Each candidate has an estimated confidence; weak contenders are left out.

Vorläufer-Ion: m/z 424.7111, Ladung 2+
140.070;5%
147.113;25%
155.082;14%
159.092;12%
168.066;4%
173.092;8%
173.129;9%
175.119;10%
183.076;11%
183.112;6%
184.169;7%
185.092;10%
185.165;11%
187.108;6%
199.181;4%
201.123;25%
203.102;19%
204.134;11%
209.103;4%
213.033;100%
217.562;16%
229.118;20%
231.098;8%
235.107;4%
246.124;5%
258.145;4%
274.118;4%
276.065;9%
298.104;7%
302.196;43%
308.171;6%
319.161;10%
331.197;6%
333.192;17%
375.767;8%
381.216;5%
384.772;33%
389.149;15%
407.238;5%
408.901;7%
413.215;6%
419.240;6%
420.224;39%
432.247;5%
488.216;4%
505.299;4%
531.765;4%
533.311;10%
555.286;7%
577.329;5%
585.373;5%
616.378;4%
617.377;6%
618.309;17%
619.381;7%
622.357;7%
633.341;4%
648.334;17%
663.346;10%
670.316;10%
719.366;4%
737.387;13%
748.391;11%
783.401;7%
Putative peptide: EADLSWK
How sure: very high
Monoisotopic mass: 847.4076 Da | Precursor mass error: +0.1 ppm | Species: Bos taurus | Residues the ladder does not order: none
Matched peaks:
ion	m/z
y1	147.113
y2	333.192
y3	420.224
y4	533.311
y5	648.334
y6	719.366
b2-18	183.076
b3-18	298.104
a2	173.092
imm W	159.092
Probably mixed in: C[Carbamidomethyl]DLVLDAAHEK, 3+, precursor 424.21. Ions: b2 276.065, b3 389.149, y3 413.215, b4 488.216, y5 555.286, y6 670.316, y7 783.401

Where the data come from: Species of origin: Bos taurus. Conditions of this sample: material: testes parenchyma. Enzyme used for proteolysis: trypsin. The spectra come from Q Exactive, and fragmentation was by HCD.